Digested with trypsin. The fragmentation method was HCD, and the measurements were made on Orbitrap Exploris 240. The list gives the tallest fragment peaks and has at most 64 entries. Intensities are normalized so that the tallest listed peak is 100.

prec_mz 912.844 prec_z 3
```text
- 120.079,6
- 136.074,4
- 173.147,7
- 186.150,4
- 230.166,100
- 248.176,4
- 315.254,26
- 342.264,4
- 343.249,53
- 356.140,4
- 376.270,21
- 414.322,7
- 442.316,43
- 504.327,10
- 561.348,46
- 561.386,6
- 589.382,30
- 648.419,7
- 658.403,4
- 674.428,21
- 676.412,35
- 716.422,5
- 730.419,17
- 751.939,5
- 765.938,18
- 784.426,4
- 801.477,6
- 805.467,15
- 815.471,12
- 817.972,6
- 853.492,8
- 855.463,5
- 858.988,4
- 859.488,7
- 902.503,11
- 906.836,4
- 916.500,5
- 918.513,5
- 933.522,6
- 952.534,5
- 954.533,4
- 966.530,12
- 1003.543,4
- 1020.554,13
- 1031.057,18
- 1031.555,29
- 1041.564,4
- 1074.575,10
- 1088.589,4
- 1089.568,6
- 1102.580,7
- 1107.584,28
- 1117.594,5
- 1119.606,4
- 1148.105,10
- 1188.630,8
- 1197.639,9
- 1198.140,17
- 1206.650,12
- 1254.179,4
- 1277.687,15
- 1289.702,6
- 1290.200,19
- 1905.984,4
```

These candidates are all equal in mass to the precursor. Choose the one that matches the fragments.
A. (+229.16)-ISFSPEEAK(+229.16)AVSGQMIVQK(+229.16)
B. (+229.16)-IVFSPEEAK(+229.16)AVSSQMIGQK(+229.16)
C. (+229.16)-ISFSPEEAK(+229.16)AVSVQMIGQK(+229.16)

B: (+229.16)-IVFSPEEAK(+229.16)AVSSQMIGQK(+229.16). Matched fragment ions of the b and y series: 4 for A, 28 for B and 11 for C.

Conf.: very strong
Peak labels: {"120.08": "immonium F", "230.17": "cleaved tag", "315.25": "a1", "343.25": "b1", "356.14": "int(PEE)", "376.27": "y1", "414.32": "a2", "442.32": "b2", "504.33": "y2", "561.35": "y3", "561.39": "a3", "589.38": "b3", "648.42": "a4", "658.40": "b4-H2O", "674.43": "y4", "676.41": "b4", "730.42": "b9 2+", "765.94": "b10 2+", "784.43": "int(PEEAK(+229.16))", "805.47": "y5", "815.47": "b11 2+", "817.97": "y11 2+", "853.49": "y12 2+", "855.46": "int(PEEAK(+229.16)A)", "858.99": "b12 2+", "859.49": "b12 2+ isotope", "902.50": "b6", "906.84": "p-H2O 3+", "916.50": "y6-NH3", "933.52": "y6", "966.53": "b14 2+", "1020.55": "y7", "1031.06": "y15 2+", "1031.56": "y15 2+ isotope", "1074.58": "y16 2+", "1088.59": "b16 2+", "1089.57": "y8-H2O", "1102.58": "b8", "1107.58": "y8", "1148.11": "y17 2+", "1197.64": "y18 2+", "1198.14": "y18 2+ isotope", "1206.65": "y9", "1277.69": "y10"}